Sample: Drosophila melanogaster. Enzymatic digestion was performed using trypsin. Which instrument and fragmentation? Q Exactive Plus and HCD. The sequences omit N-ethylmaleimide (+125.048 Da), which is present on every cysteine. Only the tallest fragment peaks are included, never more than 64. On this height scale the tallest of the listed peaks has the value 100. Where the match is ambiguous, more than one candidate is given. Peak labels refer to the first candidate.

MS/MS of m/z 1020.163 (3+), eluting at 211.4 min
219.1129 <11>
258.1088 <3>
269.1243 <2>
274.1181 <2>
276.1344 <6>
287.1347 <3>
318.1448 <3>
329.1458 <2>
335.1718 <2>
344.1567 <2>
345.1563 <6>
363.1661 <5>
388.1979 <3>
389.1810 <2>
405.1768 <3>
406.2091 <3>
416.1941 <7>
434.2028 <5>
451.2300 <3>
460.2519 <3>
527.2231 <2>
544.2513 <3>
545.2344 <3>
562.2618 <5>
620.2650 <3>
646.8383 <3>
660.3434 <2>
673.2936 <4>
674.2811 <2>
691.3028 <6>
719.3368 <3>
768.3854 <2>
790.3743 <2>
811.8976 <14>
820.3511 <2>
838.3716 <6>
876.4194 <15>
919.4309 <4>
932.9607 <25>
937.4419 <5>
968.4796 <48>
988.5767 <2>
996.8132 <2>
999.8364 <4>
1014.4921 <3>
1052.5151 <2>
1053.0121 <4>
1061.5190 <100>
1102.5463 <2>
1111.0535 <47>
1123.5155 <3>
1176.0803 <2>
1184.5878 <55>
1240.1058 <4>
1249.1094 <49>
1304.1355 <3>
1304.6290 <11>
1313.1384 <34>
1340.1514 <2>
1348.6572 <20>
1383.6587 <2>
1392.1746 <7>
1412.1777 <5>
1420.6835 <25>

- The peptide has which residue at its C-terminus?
  The residue is arginine (R).

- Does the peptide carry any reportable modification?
  None.

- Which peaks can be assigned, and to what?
  y6: 660.3434
y11^2: 646.8383
y13^2: 768.3854
y14^2: 811.8976
y15^2: 876.4194
y16^2: 932.9607
y17^2: 968.4796
y18^2: 1061.5190
y19^2: 1111.0535
y20^2: 1184.5878
y21^2: 1249.1094
y22^2: 1313.1384
y23^2: 1348.6572
y24^2: 1392.1746
y25^2: 1420.6835
b2: 219.1129
b3: 276.1344
b4: 363.1661
b5: 434.2028
b6: 562.2618
b7: 691.3028
b8: 838.3716
b9: 937.4419
b10: 1123.5155
y18-H2O^2: 1052.5151
y18-NH3^2: 1053.0121
y19-NH3^2: 1102.5463
y20-NH3^2: 1176.0803
y21-H2O^2: 1240.1058
y22-H2O^2: 1304.1355
y22-NH3^2: 1304.6290
y23-NH3^2: 1340.1514
y24-NH3^2: 1383.6587
y25-NH3^2: 1412.1777
b4-H2O: 345.1563
b5-H2O: 416.1941
b6-H2O: 544.2513
b6-NH3: 545.2344
b7-H2O: 673.2936
b7-NH3: 674.2811
b9-H2O: 919.4309
a4: 335.1718
a5: 406.2091
prec-NH3^3: 1014.4921
int(QE): 258.1088
int(SAQ-H2O): 269.1243
int(SAQ): 287.1347
int(AQE): 329.1458
int(GSAQ): 344.1567
int(QEF): 405.1768

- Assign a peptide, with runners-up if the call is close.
  AFGSAQEFVWALESNEYAIRENNGTVR 99%

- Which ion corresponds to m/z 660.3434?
  The signal at m/z 660.3434 corresponds to y6, namely the last 6 residues (NNGTVR), charge 1+.

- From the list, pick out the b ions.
  b2, b3, b4, b5, b6, b7, b8, b9 and b10.

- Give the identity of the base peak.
  m/z 1061.5190 = y18^2; the last 18 residues (WALESNEYAIRENNGTVR), charge 2+.

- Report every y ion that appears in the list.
  y6, y11, y13, y14, y15, y16, y17, y18, y19, y20, y21, y22, y23, y24 and y25.